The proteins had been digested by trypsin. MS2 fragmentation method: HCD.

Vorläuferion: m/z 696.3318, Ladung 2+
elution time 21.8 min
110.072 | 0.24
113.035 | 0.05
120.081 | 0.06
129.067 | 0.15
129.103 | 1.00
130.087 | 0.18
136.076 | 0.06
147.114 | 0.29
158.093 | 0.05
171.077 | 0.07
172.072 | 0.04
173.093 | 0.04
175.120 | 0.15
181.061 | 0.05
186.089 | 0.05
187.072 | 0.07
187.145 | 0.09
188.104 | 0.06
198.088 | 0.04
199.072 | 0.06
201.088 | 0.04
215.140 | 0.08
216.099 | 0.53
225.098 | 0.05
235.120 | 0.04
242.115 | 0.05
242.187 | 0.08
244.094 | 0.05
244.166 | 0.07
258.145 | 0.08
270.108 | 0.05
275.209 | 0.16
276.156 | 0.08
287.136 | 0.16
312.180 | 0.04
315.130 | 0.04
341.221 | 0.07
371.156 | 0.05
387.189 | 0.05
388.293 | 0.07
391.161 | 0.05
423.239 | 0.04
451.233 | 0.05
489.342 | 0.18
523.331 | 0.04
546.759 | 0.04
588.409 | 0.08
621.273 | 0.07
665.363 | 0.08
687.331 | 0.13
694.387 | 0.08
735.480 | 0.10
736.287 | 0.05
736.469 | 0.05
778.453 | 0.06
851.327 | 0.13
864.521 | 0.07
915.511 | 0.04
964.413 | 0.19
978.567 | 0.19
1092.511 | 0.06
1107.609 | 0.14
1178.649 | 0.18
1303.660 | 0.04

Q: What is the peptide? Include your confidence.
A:
#1 EGLKLDDSEEEK: 98%

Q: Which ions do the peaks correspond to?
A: 129.10 y1-18, 130.09 y1-17, 147.11 y1, 187.07 b2, 258.15 y2-18, 276.16 y2, 387.19 y3-18, 523.33 b5-18, 546.76 y9^2, 621.27 y5, 687.33 prec-18^2, 851.33 y7, 964.41 y8, 1092.51 y9

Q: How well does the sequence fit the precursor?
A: Expected m/z 696.3305; deviation +1.9 ppm.

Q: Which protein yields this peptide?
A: Heat shock protein 90 (LOC100125696, F4Y594), residues 520 to 531; it is shared, with other genes numbering 8.

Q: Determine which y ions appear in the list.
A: y1, y2, y5, y7, y8 and y9.